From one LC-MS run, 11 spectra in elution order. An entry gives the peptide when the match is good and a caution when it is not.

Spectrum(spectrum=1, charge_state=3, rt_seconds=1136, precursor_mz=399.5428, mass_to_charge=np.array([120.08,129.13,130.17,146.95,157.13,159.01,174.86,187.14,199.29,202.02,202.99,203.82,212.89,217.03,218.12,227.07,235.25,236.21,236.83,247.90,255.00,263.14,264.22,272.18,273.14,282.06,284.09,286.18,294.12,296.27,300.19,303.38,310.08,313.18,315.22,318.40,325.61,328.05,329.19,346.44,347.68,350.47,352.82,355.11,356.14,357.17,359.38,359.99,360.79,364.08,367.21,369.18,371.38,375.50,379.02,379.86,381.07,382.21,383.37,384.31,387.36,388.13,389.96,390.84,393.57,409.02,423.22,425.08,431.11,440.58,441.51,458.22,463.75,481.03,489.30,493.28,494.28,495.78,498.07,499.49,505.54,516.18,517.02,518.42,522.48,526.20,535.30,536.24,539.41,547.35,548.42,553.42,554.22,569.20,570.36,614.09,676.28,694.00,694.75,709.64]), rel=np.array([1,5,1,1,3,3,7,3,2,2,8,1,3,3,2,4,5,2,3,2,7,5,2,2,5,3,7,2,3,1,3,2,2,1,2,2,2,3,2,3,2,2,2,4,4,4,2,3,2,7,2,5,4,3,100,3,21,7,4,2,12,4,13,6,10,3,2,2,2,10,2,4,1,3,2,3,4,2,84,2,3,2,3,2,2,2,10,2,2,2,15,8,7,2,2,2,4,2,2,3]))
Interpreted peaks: y9 2+ = 498.07, y10 2+ = 548.42, parent-H2O 3+ = 393.57, y8 2+ = 440.58, y5 = 547.35
Candidate peptides: {"TTDGKFLDTAK": 0.85}
Elemental formula: C52H85N13O19
Theoretical neutral mass: 1195.6085 Da
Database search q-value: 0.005
Order not shown by the fragments: G4-F6, L7-K11

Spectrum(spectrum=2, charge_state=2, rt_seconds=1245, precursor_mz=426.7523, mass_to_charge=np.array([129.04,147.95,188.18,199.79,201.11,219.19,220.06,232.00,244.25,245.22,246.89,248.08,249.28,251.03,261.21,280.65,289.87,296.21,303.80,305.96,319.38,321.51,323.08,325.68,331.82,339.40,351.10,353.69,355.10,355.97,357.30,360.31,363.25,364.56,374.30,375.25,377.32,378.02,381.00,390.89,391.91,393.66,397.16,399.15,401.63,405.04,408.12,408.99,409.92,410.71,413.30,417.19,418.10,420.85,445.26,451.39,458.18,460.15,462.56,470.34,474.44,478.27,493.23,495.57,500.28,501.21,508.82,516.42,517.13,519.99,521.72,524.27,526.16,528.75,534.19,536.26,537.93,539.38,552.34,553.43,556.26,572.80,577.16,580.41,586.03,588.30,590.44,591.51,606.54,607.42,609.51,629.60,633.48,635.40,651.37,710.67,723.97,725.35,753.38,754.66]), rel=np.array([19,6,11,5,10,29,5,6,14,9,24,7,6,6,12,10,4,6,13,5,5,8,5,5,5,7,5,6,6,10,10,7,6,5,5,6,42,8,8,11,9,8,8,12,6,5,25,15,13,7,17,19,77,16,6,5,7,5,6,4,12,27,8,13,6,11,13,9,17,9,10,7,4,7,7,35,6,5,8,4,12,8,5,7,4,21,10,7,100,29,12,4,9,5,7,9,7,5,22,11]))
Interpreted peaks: y5 = 606.54, parent-H2O 2+ = 418.10, y6 2+ = 377.32, a2 = 219.19, y5 isotope = 607.42, y4 = 478.27, y6 = 753.38, y1-H2O = 129.04, y2 = 244.25, y5 2+ = 303.80, b5 = 609.51, b3-H2O = 357.30, b4-NH3 = 445.26, b3 = 375.25
Candidate peptides: {"VFKSFPK": 0.85}
Elemental formula: C43H65N9O9
Theoretical neutral mass: 851.4905 Da
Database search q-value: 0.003
Order not shown by the fragments: S4-F5, P6-K7

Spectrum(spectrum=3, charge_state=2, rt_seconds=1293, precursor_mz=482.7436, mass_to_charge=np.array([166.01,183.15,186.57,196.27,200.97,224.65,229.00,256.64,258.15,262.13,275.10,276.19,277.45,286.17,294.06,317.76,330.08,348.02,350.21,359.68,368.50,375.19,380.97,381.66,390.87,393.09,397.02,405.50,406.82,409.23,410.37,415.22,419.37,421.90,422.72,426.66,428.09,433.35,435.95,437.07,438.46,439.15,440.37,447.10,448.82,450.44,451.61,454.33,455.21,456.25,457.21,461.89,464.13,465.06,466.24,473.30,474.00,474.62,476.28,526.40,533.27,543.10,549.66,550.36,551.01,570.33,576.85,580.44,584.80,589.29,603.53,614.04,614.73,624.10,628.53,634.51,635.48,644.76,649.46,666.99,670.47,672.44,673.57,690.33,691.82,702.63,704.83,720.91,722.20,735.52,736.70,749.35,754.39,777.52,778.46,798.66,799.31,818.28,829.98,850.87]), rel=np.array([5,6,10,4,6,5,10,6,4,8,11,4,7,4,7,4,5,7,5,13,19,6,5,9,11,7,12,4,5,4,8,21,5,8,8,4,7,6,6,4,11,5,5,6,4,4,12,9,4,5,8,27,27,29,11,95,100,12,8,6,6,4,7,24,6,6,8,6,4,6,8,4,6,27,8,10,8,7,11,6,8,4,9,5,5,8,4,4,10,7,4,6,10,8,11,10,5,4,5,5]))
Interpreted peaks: parent-H2O 2+ = 474.00, y5 = 550.36, b4 = 415.22, y7 = 778.46, y3 = 275.10, y6 = 649.46, y5-NH3 = 533.27, b6 = 690.33, y3-NH3 = 258.15, b6-H2O = 672.44
Candidate peptides: {"ADEVQFGAK": 0.90}
Elemental formula: C42H65N11O15
Theoretical neutral mass: 963.4662 Da
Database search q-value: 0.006
Order not shown by the fragments: A1-D2, Q5-F6, G7-K9

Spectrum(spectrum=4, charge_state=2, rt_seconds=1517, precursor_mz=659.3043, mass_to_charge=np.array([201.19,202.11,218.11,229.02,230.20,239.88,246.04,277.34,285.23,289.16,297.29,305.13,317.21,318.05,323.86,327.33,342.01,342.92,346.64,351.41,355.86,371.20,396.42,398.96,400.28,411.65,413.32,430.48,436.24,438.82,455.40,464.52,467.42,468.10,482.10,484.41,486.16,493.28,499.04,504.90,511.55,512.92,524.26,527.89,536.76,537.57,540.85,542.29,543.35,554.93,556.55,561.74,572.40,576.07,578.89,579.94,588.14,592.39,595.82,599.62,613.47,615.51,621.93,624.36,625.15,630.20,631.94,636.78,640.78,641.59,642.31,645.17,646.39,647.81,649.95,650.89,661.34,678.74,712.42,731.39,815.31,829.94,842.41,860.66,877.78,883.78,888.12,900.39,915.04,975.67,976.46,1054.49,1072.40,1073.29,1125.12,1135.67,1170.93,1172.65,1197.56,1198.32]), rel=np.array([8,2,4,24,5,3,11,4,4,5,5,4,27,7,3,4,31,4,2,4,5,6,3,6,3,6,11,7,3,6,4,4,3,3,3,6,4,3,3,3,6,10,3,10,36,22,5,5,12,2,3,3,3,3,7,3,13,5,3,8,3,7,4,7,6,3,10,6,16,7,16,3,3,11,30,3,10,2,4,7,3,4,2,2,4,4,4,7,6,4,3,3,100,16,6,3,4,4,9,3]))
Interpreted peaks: y10 = 1072.40, y10 2+ = 536.76, parent-H2O 2+ = 649.95, b2-NH3 = 229.02, y6-H2O = 642.31, y10 isotope = 1073.29, b2 = 246.04, y10-H2O 2+ = 527.89, y7 = 731.39, a2 = 218.11, y10-H2O = 1054.49, y8-H2O = 842.41
Candidate peptides: {"C(pam)APDEAGDIVEK": 0.40}

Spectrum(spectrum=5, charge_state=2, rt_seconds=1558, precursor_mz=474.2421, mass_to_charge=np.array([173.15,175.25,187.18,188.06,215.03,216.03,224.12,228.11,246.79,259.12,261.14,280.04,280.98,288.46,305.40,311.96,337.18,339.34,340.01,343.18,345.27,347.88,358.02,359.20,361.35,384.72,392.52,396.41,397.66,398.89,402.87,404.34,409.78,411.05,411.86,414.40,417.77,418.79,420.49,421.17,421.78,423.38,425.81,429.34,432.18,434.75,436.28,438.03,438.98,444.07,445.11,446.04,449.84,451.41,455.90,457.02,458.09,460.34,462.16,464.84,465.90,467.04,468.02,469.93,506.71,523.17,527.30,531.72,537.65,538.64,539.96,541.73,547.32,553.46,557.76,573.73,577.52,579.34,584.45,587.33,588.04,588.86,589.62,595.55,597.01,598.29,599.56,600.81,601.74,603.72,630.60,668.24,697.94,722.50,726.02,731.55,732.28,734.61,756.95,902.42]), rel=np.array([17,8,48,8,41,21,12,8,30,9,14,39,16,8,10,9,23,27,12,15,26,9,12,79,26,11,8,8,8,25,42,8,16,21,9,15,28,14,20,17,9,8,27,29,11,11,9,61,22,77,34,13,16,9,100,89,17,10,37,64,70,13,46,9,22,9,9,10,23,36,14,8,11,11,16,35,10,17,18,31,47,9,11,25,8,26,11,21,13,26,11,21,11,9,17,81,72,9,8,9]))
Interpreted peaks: no assignments
Candidate peptides: none found

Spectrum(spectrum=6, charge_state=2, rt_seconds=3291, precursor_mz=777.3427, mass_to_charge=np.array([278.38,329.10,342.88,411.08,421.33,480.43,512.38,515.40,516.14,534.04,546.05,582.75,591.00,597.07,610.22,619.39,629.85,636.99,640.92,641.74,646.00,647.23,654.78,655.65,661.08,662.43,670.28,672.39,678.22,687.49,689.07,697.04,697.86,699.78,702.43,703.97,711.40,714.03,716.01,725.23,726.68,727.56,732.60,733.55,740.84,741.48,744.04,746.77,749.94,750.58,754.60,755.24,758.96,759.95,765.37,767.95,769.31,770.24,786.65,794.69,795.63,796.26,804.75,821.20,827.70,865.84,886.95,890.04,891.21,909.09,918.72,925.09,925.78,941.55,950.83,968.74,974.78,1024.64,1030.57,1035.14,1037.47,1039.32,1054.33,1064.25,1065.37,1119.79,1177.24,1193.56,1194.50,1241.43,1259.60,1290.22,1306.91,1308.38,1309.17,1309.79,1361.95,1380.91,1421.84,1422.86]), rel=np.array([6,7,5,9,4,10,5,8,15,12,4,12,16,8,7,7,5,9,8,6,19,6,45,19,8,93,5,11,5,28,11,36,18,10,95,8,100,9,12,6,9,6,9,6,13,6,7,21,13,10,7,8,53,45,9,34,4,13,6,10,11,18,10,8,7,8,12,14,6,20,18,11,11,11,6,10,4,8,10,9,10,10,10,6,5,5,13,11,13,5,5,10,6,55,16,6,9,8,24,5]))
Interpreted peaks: b12 2+ = 711.40, b11 = 1308.38, b11 2+ = 654.78, parent-H2O 2+ = 767.95, b7-H2O = 796.26, b10 = 1193.56, b9 = 1030.57, y9 = 1039.32, b4 = 515.40, y11 2+ = 670.28
Candidate peptides: {"ITYHPDSDTYDLN": 0.55}

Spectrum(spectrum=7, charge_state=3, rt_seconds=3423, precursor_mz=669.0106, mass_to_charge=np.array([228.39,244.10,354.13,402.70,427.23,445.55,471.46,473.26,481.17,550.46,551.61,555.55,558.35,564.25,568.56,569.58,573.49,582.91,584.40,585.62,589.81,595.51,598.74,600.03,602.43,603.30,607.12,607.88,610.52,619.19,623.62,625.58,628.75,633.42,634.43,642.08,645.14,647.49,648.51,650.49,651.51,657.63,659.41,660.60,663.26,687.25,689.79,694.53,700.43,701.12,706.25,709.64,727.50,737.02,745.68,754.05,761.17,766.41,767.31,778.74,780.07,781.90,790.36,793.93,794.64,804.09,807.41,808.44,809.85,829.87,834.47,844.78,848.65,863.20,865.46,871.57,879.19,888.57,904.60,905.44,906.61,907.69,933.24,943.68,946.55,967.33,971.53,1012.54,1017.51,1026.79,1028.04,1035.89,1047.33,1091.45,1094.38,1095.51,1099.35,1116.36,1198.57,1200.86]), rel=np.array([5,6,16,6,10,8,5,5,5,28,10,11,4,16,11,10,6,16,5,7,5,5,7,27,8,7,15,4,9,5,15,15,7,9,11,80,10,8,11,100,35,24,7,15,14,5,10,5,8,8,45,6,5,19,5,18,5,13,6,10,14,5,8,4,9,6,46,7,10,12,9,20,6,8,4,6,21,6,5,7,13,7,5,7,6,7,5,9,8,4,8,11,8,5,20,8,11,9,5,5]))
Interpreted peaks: b13 2+ = 650.49, y7 = 807.41, y6 = 706.25, b11 2+ = 550.46, b12 2+ = 600.03, parent-H2O 3+ = 663.26, y8 = 906.61, b9-H2O 2+ = 427.23, y7-NH3 = 790.36, y8 isotope = 907.69, y7 isotope = 808.44, a3 = 244.10, b12 = 1198.57
Candidate peptides: {"GVDGLKTAEVEVTPDM(ox)TVK": 0.80}

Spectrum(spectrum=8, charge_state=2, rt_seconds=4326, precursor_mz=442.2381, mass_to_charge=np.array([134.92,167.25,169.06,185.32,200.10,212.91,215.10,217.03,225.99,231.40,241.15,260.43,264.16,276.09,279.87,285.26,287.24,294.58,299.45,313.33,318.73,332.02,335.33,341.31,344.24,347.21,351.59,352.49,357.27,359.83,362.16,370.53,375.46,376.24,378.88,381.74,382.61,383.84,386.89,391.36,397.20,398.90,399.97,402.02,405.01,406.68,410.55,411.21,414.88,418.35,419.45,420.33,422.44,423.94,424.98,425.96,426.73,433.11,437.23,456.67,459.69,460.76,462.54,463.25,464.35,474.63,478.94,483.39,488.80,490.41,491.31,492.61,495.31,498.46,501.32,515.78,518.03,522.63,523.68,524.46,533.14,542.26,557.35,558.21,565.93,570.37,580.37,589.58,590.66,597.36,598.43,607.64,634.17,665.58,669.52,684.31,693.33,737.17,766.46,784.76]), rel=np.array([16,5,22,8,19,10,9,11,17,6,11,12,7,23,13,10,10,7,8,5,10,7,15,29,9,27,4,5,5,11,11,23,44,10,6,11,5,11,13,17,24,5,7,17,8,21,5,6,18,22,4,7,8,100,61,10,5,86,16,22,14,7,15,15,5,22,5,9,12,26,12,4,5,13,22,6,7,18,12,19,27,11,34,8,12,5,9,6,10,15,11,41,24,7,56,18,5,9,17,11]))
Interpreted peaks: parent-H2O 2+ = 433.11, y5 = 669.52, y3 = 375.46, y4 = 522.63, b3 = 362.16, b2 = 215.10, b3-H2O = 344.24, y3-H2O = 357.27
Candidate peptides: {"VDFFVTR": 0.60}

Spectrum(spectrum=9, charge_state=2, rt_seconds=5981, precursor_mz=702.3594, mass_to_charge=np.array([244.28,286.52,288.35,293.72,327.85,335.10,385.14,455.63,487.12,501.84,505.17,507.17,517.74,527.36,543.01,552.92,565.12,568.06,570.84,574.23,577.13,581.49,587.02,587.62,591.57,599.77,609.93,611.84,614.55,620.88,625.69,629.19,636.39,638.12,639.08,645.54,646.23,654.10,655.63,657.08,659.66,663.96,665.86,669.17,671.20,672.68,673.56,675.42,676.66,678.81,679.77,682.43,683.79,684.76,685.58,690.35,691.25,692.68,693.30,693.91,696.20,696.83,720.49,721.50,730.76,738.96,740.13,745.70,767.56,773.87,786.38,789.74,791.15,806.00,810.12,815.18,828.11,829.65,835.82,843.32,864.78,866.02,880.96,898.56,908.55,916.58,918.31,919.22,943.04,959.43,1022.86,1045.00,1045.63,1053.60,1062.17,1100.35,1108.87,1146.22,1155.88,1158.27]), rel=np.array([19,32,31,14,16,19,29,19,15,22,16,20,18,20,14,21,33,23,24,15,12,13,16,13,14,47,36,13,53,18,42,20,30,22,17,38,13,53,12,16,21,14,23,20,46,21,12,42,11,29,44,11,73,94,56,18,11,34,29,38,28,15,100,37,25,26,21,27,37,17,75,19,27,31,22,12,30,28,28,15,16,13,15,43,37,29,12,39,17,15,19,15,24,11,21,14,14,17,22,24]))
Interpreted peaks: y8 = 786.38, b6 = 675.42, parent-H2O 2+ = 693.30, b9 = 916.58, b10 = 1045.63, y2 = 244.28, b4 = 505.17, b4-H2O = 487.12, y11 2+ = 581.49
Candidate peptides: {"ELDFIGGALEDPK": 0.55}

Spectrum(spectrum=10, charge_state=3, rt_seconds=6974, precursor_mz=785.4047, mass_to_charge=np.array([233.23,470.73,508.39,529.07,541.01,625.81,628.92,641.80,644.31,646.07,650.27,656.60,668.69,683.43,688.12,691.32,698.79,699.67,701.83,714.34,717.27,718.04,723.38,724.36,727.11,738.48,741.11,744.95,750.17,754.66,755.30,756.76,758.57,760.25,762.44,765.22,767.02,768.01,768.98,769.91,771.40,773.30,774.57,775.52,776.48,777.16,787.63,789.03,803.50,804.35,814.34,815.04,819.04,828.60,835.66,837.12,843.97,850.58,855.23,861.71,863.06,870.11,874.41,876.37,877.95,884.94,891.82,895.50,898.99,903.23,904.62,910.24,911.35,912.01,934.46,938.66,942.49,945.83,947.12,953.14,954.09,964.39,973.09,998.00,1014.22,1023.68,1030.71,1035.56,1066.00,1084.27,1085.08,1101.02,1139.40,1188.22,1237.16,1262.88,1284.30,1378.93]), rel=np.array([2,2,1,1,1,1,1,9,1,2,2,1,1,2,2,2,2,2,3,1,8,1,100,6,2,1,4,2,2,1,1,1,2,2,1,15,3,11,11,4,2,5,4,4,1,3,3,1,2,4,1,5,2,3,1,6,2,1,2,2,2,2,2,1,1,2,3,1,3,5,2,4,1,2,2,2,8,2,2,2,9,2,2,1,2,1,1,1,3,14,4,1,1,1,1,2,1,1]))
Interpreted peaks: no assignments
Candidate peptides: no reliable match

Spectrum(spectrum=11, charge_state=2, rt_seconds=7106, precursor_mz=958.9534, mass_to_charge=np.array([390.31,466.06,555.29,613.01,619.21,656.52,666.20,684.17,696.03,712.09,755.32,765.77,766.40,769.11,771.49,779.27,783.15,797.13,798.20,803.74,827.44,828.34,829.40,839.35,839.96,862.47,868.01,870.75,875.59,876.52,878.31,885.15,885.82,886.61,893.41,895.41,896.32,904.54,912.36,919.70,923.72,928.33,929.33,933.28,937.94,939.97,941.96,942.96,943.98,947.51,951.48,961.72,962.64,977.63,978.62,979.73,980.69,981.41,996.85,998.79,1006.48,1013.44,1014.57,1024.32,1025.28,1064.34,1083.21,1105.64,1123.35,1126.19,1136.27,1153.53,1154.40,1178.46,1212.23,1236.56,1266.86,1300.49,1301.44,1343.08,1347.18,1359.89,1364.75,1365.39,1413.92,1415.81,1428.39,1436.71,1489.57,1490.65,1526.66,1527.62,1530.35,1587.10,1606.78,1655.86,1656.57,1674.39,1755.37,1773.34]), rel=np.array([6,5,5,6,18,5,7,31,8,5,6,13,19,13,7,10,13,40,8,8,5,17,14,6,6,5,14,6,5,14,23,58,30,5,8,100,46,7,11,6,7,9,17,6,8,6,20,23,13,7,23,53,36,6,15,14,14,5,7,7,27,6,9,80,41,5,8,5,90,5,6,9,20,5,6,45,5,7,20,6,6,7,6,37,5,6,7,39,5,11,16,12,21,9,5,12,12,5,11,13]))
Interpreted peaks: no assignments
Candidate peptides: unknown

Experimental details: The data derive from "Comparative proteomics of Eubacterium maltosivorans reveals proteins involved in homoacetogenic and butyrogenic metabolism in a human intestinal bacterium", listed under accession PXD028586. The analysed material came from Eubacterium maltosivorans. Recorded for this sample: material: cells; time: late exponential phase. Peptides were generated by digestion with trypsin. Spectra were acquired by CID fragmentation; the instrument was LTQ Orbitrap. Expect fragment mass errors of up to 0.5 m/z.